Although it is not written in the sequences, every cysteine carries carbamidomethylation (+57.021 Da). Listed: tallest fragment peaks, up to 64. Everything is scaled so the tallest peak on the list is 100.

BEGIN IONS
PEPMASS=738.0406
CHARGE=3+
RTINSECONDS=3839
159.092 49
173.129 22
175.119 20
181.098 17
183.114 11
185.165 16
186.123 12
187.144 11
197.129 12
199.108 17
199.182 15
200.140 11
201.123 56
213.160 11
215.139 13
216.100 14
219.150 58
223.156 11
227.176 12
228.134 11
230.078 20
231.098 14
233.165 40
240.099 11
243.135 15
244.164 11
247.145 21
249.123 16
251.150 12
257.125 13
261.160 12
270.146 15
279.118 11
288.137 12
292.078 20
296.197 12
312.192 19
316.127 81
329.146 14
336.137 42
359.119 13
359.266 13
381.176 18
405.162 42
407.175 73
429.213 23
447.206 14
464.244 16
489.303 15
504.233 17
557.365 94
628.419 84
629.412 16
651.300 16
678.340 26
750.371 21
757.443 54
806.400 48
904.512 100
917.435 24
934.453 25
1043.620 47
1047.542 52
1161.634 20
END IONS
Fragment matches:
ion	m/z
y3 +LVK	359.266
y5 +PT	557.365
y7 +EA	757.443
y8 +F	904.512
b2 +FV	247.145
b3 +C	407.175
b5 +ML	651.300
b6 +V	750.371
a2	219.150
int(APT)	270.146
int(PTL)	312.192
int(DNV)	329.146
int(EDN)	359.119
int(CML)	405.162
int(VCML)	504.233
Ranked matches:
1. FVCMLVTEDNVFEAPTLVK [high]
Formula: C100H158N22O30S2
Calculated mass: 2211.0956 Da
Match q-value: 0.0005
Observed mass: 2211.100 Da

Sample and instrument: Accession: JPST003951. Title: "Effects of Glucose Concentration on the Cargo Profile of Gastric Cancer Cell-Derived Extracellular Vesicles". Taxonomy: Mus musculus. enzyme=trypsin. The spectra were recorded on Q Exactive.